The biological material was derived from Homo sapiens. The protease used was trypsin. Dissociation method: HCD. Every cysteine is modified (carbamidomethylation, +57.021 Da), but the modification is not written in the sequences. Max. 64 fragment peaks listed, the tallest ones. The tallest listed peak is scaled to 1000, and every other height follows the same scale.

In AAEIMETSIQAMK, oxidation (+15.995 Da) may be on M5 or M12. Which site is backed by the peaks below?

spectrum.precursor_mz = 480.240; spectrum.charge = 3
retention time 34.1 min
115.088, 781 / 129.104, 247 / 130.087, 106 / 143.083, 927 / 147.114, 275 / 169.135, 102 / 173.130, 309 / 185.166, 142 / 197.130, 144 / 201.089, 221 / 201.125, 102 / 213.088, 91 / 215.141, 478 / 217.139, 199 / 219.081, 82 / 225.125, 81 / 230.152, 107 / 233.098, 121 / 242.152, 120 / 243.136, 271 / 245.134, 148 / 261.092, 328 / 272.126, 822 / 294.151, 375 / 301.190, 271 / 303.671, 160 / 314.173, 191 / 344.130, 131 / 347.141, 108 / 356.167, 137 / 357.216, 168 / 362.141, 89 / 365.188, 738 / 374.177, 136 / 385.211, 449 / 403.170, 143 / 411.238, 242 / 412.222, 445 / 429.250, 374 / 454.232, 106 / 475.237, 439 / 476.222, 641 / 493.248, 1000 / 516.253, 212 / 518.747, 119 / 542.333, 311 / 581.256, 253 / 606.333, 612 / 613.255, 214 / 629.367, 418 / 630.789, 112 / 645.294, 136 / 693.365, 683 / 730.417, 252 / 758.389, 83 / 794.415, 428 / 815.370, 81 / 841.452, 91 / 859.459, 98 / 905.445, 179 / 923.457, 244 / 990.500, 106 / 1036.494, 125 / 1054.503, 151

The assignment to M12 agrees with y3 at 365.188, y4 at 493.248 and y6 at 693.365, while the assignment to M5 does not. It sits on M12: AAEIMETSIQAM[+15.9949]K.

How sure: 0.99
Peak identities: a2 115.088, y1-H2O 129.104, y1-NH3 130.087, b2 143.083, y1 147.114, int SI-CO 173.130, int AE 201.089, int SI 201.125, int EI-CO 215.141, int IM-CO 217.139, int AM[+15.9949] 219.081, int EI-H2O 225.125, y2-CH4SO 230.152, int ME-CO 233.098, int IQ 242.152, int EI 243.136, int IM 245.134, int ME 261.092, b3 272.126, y2 294.151, y3-CH4SO 301.190, y5++ 303.671, int AEI 314.173, int MET-H2O 344.130, int QAM[+15.9949] 347.141, int EIM-H2O 356.167, a4 357.216, int MET 362.141, y3 365.188, int EIM 374.177, b4 385.211, y4-CH4SO 429.250, y4-H2O 475.237, y4-NH3 476.222, y4 493.248, b5 516.253, y9-H2O++ 518.747, y5-CH4SO 542.333, y5 606.333, y6-CH4SO 629.367, b6 645.294, y6 693.365, y7-CH4SO 730.417, y7 794.415, b8-H2O 815.370, y8-CH4SO 859.459, y8-H2O 905.445, y8 923.457, y9-CH4SO 990.500, y9-H2O 1036.494, y9 1054.503